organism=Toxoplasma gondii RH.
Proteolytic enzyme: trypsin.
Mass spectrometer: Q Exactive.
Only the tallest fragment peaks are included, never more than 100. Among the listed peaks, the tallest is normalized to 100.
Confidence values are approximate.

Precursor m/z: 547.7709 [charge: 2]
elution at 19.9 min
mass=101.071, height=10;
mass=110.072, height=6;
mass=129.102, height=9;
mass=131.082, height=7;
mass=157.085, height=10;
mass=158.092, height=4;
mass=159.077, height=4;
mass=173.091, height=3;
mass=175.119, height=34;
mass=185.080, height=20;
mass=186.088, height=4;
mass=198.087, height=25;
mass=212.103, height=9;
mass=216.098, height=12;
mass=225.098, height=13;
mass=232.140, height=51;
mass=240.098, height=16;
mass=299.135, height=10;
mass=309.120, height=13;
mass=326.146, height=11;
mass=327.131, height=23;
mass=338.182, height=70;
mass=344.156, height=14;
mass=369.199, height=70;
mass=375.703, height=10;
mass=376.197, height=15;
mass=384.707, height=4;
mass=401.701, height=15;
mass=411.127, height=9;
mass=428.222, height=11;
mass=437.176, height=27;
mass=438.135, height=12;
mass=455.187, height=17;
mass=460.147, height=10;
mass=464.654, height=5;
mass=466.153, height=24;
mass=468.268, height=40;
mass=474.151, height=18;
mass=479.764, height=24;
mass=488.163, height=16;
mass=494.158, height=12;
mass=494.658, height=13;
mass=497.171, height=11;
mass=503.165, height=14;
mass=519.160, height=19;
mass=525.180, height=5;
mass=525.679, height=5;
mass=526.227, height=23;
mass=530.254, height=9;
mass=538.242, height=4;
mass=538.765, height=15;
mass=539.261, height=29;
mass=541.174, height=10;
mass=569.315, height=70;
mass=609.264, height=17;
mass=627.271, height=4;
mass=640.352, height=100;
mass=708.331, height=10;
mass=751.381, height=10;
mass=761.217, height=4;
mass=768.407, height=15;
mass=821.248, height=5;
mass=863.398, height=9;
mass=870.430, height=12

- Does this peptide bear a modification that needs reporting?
  Affirmative: cyclisation to pyroglutamate on the N-terminus.

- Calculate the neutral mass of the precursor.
  Computed: 1093.527 Da. Method: (m/z − 1.00728) × 2.

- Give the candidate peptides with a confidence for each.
  [-17.0265]-QGASQATVHGR [0.99]

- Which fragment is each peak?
  101.07	immonium Q
110.07	immonium H
131.08	AS-CO internal
158.09	y1-NH3
159.08	AS internal
173.09	AT internal
175.12	y1
198.09	SQ-H2O internal
212.10	a3
216.10	SQ internal
232.14	y2
240.10	b3
299.14	a4
309.12	b4-H2O
327.13	b4
338.18	TVH internal
344.16	GASQ internal
369.20	y3
375.70	y7-H2O++
376.20	y7-NH3++
384.71	y7++
428.22	y8++
437.18	b5-H2O
455.19	b5
468.27	y4
526.23	b6
538.77	prec-H2O++
539.26	prec-NH3++
569.32	y5
609.26	b7-H2O
627.27	b7
640.35	y6
708.33	b8-H2O
751.38	y7-NH3
768.41	y7
863.40	b9

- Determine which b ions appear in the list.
  b3, b4, b5, b6, b7 and b9.

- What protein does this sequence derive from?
  DEAH-box RNA/DNA helicase, putative (BN1205_009850, B9QI34), residues 1960 to 1970.

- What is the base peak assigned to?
  The ion observed at m/z 640.352 is y6. It represents the last 6 residues (ATVHGR), charge 1+.

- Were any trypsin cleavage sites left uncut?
  No site was missed.